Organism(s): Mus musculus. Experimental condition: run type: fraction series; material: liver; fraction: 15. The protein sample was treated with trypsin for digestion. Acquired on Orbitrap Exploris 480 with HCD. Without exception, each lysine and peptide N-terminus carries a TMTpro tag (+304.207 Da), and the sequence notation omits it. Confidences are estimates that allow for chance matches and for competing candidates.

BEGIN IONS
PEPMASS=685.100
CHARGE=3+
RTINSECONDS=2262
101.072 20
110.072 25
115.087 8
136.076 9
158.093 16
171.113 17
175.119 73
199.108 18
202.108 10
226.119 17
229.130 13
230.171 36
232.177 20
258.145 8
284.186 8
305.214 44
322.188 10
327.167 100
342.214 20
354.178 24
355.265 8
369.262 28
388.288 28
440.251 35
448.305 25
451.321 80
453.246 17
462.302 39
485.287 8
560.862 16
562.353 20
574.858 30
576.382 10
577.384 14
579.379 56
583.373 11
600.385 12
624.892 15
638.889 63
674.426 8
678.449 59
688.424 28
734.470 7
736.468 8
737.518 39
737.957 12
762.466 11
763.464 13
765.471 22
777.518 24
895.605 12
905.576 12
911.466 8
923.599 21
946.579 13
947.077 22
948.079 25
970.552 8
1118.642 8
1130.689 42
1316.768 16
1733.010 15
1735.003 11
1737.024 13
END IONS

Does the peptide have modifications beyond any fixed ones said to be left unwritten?
No modification to report.

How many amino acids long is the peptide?
Residues: 9.

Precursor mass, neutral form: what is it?
M = (m/z − 1.00728) × 3 = 2052.278 Da.

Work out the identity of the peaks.
451.321 [y1], 638.889 [b5^2], 678.449 [y3], 579.379 [y2], 305.214 [tag ion], 1130.689 [y7], 462.302 [b2^2], 737.518 [b1], 574.858 [b4^2], 688.424 [b6^2], 369.262 [b1^2], 354.178 [internal-PQQ], 777.518 [y4], 923.599 [b2], 101.072 [immonium Q], 562.353 [y2-17], 453.246 [internal-PQQV], 1316.768 [y8], 905.576 [y5], 737.957 [b7^2], 895.605 [a2]

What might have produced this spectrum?
KWPQQVVQK, 0.99

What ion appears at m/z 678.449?
The ion y3 gives the peak at m/z 678.449; it corresponds to the last 3 residues (VQK), charge 1+.

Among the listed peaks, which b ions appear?
b1, b2, b4, b5, b6 and b7.

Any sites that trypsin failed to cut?
n = 1; after K1.

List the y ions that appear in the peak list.
y1, y2, y3, y4, y5, y7 and y8.